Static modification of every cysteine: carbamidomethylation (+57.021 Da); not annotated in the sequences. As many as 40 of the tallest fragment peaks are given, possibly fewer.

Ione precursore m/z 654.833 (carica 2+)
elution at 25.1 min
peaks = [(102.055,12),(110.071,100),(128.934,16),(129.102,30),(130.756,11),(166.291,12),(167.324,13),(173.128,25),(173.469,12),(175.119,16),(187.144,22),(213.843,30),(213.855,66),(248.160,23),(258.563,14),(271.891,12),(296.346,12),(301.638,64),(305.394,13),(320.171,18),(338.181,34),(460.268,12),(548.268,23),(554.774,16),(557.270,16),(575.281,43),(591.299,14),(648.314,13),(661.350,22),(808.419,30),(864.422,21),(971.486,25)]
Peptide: SLHYFIGQDTK (99%)
Modified residues: none | Molecular formula: C60H89N15O18 | Monoisotopic mass: 1307.6510 Da | Explained intensity: 45% | Neutral mass: 1307.651 Da | Order not shown by the fragments: S1-L2, G7-D9, T10-K11
Matched peaks: 110.07 -> immonium H | 338.18 -> b(3) | 808.42 -> y(7) | 129.10 -> y(1)-H2O | 173.13 -> a(2) | 971.49 -> y(8) | 548.27 -> y(5) | 248.16 -> y(2) | 661.35 -> y(6) | 320.17 -> b(3)-H2O | 554.77 -> y(9) 2+ | 648.31 -> b(5)

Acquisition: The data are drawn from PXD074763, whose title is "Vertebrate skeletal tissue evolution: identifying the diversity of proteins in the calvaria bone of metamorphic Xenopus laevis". The sample was obtained from Xenopus laevis. The sample: material: calvaria bone (frontoparietal); time: stage NF60 (metamorphic tadpole). Proteins were digested with trypsin. Tandem mass spectra were obtained on Q Exactive HF-X by means of HCD fragmentation.